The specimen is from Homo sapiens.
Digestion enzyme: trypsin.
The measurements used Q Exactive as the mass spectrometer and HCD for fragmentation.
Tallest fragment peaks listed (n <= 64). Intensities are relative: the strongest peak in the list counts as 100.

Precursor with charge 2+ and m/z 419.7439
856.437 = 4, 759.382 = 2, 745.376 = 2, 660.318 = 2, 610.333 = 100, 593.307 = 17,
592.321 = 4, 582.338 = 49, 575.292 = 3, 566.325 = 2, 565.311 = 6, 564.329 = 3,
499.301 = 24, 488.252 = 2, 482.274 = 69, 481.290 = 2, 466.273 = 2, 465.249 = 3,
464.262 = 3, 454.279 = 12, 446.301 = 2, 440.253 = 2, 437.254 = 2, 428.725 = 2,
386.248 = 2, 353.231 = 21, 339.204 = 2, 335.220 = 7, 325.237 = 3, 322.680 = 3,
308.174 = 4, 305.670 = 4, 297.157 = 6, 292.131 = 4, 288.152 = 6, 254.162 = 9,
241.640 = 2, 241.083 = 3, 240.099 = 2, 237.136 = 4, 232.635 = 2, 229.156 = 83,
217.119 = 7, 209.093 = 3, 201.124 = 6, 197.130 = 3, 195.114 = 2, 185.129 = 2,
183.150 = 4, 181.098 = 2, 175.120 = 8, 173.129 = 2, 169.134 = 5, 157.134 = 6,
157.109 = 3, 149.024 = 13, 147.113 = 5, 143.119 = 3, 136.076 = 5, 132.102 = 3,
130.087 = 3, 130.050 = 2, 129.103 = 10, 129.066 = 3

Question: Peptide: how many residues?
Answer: Number of residues: 7.

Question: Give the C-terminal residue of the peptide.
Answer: Leucine or isoleucine [L/I].

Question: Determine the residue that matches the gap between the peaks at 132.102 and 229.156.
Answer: The spacing of 97.054 matches proline (P), whose residue mass is 97.053.

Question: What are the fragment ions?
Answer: 132.102 = y1 | 229.156 = y2 | 254.162 = b2 | 353.231 = b3 | 482.274 = b4 | 241.640 = b4 2+ | 610.333 = b5 | 305.670 = b5 2+ | 339.204 = y3-H2O | 237.136 = b2-NH3 | 335.220 = b3-H2O | 464.262 = b4-H2O | 465.249 = b4-NH3 | 232.635 = b4-H2O 2+ | 592.321 = b5-H2O | 593.307 = b5-NH3 | 297.157 = b5-NH3 2+ | 325.237 = a3 | 454.279 = a4 | 582.338 = a5 | 169.134 = int. PV-CO | 197.130 = int. PV

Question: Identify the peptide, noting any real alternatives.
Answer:
1. RPVEQPL, highly likely

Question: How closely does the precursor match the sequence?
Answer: Computed m/z 419.7427, giving +2.9 ppm error.

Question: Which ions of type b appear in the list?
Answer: b2, b3, b4 and b5.

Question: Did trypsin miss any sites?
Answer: No missed sites.

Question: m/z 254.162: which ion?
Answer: The peak at m/z 254.162 is the ion b2, which here means the first 2 residues (RP), charge 1+.